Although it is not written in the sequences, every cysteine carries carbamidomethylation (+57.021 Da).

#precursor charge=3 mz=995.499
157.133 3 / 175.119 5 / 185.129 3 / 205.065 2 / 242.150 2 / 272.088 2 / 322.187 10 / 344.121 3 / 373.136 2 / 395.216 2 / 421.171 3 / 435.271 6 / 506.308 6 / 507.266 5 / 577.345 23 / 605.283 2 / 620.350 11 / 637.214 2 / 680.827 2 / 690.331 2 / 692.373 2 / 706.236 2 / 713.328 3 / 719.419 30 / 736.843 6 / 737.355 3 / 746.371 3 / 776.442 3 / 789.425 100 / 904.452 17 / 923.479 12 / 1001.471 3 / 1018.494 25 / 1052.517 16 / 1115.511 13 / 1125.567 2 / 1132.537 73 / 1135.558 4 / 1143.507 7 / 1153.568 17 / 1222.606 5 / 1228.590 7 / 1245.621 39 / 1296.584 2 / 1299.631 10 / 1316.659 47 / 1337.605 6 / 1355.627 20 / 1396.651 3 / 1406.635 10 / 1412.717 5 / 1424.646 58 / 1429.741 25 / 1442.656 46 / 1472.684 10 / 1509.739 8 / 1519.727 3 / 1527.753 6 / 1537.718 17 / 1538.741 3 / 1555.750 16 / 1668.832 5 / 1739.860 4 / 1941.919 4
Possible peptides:
  GAIQHLVGM[Oxidation]ETSDSIIAINNDPDAAIFR, 0.99
Mods: oxidation on M9
Theoretical neutral mass: 2983.4709 Da
Explained intensity: 89%
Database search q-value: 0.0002
Specificity: one end was not made by the enzyme
Order not fixed by the main ion series: G1-I3, Q4-H5, S12-D13
Assignments: y1 at 175.119, y2 at 322.187, y3 at 435.271, y4 at 506.308, y5 at 577.345, y6 at 692.373, y7 at 789.425, y7(2+) at 395.216, y8 at 904.452, y9 at 1018.494, y10 at 1132.537, y11 at 1245.621, y12 at 1316.659, y13 at 1429.741, b3 at 242.150, b5 at 507.266, b6 at 620.350, b7 at 719.419, b8 at 776.442, b9 at 923.479, b10 at 1052.517, b11 at 1153.568, b13 at 1355.627, b14 at 1442.656, b15 at 1555.750, b16 at 1668.832, b17 at 1739.860, y9-17 at 1001.471, y10-17 at 1115.511, y11-17 at 1228.590, y12-17 at 1299.631, y13-17 at 1412.717, b11-18 at 1135.558, b13-18 at 1337.605, b14-18 at 1424.646, b15-18 at 1537.718, a11 at 1125.567, a15 at 1527.753, AI-28 internal at 157.133, AI internal at 185.129, GM[Oxidation] internal at 205.065, NND internal at 344.121

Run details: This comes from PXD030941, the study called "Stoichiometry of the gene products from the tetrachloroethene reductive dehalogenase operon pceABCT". Cell-free extracts and soluble and membrane fractions from cultures grown on H2 with tetrachloroethene were analysed by discovery shotgun proteomics. These runs guided peptide selection for a targeted, heavy-peptide quantification. Digestion: trypsin. The spectra were recorded on Orbitrap Exploris 480.